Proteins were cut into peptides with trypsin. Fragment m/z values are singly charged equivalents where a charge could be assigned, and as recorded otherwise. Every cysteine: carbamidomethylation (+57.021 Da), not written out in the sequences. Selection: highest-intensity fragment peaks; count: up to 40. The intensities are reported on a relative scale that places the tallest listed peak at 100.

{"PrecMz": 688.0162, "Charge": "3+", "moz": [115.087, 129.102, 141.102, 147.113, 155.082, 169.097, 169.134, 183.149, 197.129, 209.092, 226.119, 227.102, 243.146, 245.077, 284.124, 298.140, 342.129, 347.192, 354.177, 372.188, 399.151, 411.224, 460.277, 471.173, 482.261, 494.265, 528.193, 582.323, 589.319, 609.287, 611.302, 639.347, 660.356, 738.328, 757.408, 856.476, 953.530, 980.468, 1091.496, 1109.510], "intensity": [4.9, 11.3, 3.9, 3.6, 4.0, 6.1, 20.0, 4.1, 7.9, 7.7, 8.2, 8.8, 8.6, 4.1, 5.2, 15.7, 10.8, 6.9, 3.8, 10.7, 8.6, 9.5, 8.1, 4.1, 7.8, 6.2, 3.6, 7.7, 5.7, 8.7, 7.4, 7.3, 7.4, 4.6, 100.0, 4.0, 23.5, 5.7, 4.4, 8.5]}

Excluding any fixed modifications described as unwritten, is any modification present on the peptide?
Modifications to report: none.

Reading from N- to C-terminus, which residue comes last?
Lysine (K).

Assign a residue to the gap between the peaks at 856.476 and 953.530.
Difference 97.054, in line with proline (P) (residue mass 97.053).

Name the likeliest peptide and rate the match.
NKEPLGPEDEPVPAELAEK (99%)

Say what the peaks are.
  757.408 y7
  953.530 y9
  169.134 int(PV-28)
  298.140 int(PAE)
  129.102 y1-18
  342.129 int(PED)
  372.188 b3
  411.224 int(PAEL)
  227.102 int(EP)
  609.287 int(PLGPED)
  243.146 b2
  399.151 int(GPED)
  1109.510 b10
  226.119 b2-17
  460.277 y4
  197.129 int(PV)
  482.261 int(PAELA)
  582.323 b5
  209.092 int(EP-18)
  660.356 y6
  611.302 int(PAELAE)
  639.347 b6
  347.192 y3
  494.265 int(PLGPE)
  169.097 int(PA)
  980.468 b9
  589.319 y5
  284.124 int(GPE)
  1091.496 b10-18
  245.077 int(ED)
  471.173 int(PEDE)
  155.082 int(GP)
  856.476 y8
  141.102 int(PA-28)
  354.177 b3-18
  147.113 y1